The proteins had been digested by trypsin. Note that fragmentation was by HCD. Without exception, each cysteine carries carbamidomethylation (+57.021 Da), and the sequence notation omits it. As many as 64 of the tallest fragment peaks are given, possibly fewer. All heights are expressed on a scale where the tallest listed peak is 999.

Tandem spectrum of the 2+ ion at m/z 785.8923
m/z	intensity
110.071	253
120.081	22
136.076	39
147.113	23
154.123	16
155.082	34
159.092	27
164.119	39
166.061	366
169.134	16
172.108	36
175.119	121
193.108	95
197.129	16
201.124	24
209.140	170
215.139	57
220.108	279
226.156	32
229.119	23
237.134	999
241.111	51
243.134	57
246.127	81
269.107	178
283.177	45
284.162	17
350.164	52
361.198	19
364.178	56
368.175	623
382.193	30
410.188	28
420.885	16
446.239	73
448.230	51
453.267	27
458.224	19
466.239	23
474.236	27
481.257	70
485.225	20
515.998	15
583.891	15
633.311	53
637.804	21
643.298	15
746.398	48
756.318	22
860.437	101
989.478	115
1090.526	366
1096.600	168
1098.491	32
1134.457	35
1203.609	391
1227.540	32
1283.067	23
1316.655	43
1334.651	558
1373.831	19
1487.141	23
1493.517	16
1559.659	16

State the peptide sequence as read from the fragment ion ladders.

Precursor m/z 785.8923, charge 2+, neutral mass 1569.770 Da.

y series read C-terminus first; origin at water plus a proton (19.018):
y1 175.119: +156.101 = R
y2 361.198: +186.079 = W
y3 448.230: +87.032 = S
y5 633.311: +185.081 = a gap that may be A + N, or G + Q (this step gives no order)
y6 746.398: +113.087 = L/I
y7 860.437: +114.039 = N
y8 989.478: +129.041 = E
y9 1090.526: +101.048 = T
y10 1203.609: +113.083 = L/I
y11 1334.651: +131.042 = M
Last y -> MH+ (whole peptide): 236.13 = a gap that may be H + V (this step gives no order)

b ions in order from the N-terminus, measured from a proton (1.007):
b2 237.134: +236.127 = a gap that may be H + V (this step gives no order)
b3 368.175: +131.041 = M
b4 481.257: +113.082 = L/I

Partial sequence: [gap 236.127]MLTENL[gap 185.081]SWR. Leu and Ile weigh the same, so both are written L.

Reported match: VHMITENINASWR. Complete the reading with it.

Gap 236.127 -> VH (236.127)
Gap 185.081 -> NA (185.080)
Calculated mass 1569.772 Da; observed 1569.770 Da.

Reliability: 0.99
Assignments: 110.071 imm(H), 159.092 imm(W), 175.119 y1, 197.129 int(IT-H2O), 209.140 a2, 215.139 int(IT), 237.134 b2, 241.111 int(HM-CO), 269.107 int(HM), 350.164 b3-H2O, 361.198 y2, 368.175 b3, 382.193 int(HMI), 448.230 y3, 453.267 a4, 458.224 int(ITEN), 481.257 b4, 633.311 y5, 746.398 y6, 860.437 y7, 989.478 y8, 1090.526 y9, 1203.609 y10, 1334.651 y11